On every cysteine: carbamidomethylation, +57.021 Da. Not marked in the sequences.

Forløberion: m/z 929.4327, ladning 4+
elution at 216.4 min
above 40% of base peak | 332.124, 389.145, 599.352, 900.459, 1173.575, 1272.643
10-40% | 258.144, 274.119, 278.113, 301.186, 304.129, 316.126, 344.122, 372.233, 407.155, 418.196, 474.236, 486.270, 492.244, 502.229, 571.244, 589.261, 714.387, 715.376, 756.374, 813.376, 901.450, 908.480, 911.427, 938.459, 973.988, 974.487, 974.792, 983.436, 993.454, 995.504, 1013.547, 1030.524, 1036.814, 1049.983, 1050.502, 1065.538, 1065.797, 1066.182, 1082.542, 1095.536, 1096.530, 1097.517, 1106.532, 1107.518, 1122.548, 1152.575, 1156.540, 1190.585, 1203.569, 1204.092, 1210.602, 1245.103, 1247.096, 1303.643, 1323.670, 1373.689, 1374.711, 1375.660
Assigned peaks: internal-GLS = 258.144, internal-SW = 274.119, internal-GYG = 278.113, y3 = 301.186, b3-H2O = 332.124, b4-H2O = 389.145, b4 = 407.155, internal-TVCL = 474.236, y5 = 486.270, b5-H2O = 502.229, b6-H2O = 589.261, y6 = 599.352, y7 = 714.387, y14^2+ = 813.376, y8 = 900.459, y27^3+ = 974.792, y18^2+ = 993.454, y9 = 1013.547, y28^3+ = 1036.814, y19^2+ = 1049.983, y20-H2O^2+ = 1097.517, y20^2+ = 1106.532, y31^3+ = 1122.548, y10-NH3 = 1156.540, y10 = 1173.575, y22^2+ = 1203.569, y23^2+ = 1247.096, y11 = 1272.643, y24^2+ = 1303.643, y12 = 1373.689
Sequence: EGYGLSWN(deam)SNLSGHLLSASDDHTVCLWDINAGPK (prob. 55%) or EGYGLSWNSN(deam)LSGHLLSASDDHTVCLWDINAGPK (prob. 40%)
These differ only in where the modification sits.

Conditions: Taxonomy: Homo sapiens. The sample: material: cell line; strain: OVKATE. Cleaved with trypsin. MS2 fragmentation method: HCD.